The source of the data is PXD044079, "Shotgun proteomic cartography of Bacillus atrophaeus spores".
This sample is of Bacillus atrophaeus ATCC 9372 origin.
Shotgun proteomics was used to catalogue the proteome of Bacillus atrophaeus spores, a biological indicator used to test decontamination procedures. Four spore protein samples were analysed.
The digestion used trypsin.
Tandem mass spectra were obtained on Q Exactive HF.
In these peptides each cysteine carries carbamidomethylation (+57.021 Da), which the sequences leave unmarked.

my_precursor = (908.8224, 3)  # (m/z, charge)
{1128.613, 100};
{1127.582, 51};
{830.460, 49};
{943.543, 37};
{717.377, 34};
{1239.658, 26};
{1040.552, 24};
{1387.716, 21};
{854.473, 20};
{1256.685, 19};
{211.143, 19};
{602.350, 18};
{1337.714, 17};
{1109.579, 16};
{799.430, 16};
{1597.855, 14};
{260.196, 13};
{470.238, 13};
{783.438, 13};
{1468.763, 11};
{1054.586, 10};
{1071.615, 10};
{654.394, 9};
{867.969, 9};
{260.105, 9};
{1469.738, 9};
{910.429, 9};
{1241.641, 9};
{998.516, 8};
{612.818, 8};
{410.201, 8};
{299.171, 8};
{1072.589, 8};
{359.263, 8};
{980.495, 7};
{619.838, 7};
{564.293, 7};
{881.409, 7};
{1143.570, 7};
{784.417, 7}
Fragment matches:
260.196 → y2 +LK
359.263 → y3 +V
602.350 → y5 +NE
717.377 → y6 +D
830.460 → y7 +L
943.543 → y8 +L
1071.615 → y9 +Q
1128.613 → y10 +G
1256.685 → y11 +Q
1387.716 → y12 +M
1597.855 → y14 +PL
799.430 → y14++
654.394 → b6
783.438 → b7 +E
854.473 → b8 +A
1040.552 → b9 +W
1127.582 → b10 +S
564.293 → b10++
612.818 → b11++ +P
1337.714 → b12 +L
1468.763 → b13 +M
1054.586 → y9-NH3
1239.658 → y11-NH3
619.838 → y11-H2O++
1109.579 → b10-H2O
211.143 → internal PL
260.105 → internal MQ
299.171 → internal QGI
470.238 → internal PLMQ
Peptide: KQGIQVEAWSPLMQGQLLDNEVLK (0.99)
Elemental formula: C121H198N32O37S; Cleavages seen: 16 of 23; Protein match: Glyoxal/methylglyoxal reductase (BATR1942_14645, A0ABM5M157); Species: Bacillus atrophaeus